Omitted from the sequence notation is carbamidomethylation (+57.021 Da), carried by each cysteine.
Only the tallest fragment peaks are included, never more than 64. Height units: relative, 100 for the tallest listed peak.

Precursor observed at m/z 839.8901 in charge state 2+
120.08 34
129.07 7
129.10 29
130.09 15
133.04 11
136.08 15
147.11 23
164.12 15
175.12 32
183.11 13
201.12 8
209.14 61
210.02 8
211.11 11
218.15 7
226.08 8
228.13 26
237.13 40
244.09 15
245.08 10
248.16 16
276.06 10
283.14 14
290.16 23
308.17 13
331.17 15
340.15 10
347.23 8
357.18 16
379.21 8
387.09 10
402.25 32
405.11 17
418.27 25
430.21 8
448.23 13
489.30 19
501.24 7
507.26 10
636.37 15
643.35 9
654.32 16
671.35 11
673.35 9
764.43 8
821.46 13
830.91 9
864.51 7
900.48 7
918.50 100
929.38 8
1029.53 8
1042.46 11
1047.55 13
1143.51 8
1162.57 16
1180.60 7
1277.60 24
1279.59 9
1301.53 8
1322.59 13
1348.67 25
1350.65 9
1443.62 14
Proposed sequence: LNECDEPGGAFAGLTK (0.99)
Theoretical neutral mass: 1677.7668 Da
Mass error: -0.7 ppm
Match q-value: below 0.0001
Protein: A-kinase anchor 110kDa C-terminal domain-containing protein (JEQ12_015055, A0A836ALW4)
Location: 525-540
Precursor neutral mass: 1677.766 Da
Peaks accounted for:
- 918.50: y10+
- 120.08: imm F
- 129.10: y1-H2O+
- 228.13: b2+
- 418.27: y4+
- 147.11: y1+
- 489.30: y5+
- 405.11: int. ECD
- 1162.57: y12+
- 357.18: b3+
- 248.16: y2+
- 130.09: y1-NH3+
- 636.37: y6+
- 283.14: int. PGGA
- 1047.55: y11+
- 133.04: imm C(cam)
- 211.11: b2-NH3+
- 387.09: int. ECD-H2O
- 340.15: b3-NH3+
- 764.43: y8+
- 1029.53: y11-H2O+
- 430.21: int. PGGAF
- 501.24: int. PGGAFA

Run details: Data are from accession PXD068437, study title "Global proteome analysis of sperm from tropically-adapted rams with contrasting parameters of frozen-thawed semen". Organism: Ovis aries. Conditions of this sample: strain: hair sheep. Proteins were subjected to digestion with trypsin. The instrument in this experiment was Q Exactive Plus.